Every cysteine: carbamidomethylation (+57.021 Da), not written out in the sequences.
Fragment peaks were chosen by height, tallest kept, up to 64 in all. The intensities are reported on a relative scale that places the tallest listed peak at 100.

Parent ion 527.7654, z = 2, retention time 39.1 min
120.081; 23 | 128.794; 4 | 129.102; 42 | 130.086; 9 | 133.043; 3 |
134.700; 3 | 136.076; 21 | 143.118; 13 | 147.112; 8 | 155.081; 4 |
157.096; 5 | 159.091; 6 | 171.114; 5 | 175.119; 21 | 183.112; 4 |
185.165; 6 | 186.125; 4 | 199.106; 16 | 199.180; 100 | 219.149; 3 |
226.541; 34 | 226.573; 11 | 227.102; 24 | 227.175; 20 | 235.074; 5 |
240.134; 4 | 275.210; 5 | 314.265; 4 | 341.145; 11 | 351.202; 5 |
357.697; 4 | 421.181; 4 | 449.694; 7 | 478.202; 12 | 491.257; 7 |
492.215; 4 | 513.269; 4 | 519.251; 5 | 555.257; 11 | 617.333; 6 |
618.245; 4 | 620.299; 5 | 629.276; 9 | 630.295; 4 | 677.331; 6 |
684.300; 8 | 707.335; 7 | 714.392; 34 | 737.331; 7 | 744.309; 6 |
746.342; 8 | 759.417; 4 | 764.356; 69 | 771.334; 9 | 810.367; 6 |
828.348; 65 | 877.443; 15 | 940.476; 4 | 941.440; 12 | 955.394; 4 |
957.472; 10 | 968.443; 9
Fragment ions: 147.112 = y1 | 351.202 = y3 | 555.257 = y5 | 684.300 = y6 | 771.334 = y7 | 828.348 = y8 | 941.440 = y9 | 227.175 = b2 | 129.102 = y1-H2O | 130.086 = y1-NH3 | 491.257 = y5-CH4SO | 620.299 = y6-CH4SO | 707.335 = y7-CH4SO | 764.356 = y8-CH4SO | 877.443 = y9-CH4SO | 199.180 = a2 | 519.251 = precursor-NH3^2 | 120.081 = Imm-F
Putative IDs:
  LLGSEGM(+15.99)GFK: 99%
Formula: C46H75N11O15S | Theoretical neutral mass: 1053.5165 Da | Share of listed intensity explained: 53% | Bonds covered: 7 of 9 | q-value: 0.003 | Protein: Acyl-CoA dehydrogenase (Ferpe_1160, H9UCL6) | Position in protein: 224-233 | Taxon: Fervidobacterium pennivorans

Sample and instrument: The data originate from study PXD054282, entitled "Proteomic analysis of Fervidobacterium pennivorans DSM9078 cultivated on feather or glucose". The specimen is from Fervidobacterium pennivorans DSM 9078. Digestion was done with trypsin. Which instrument? Orbitrap Exploris 480.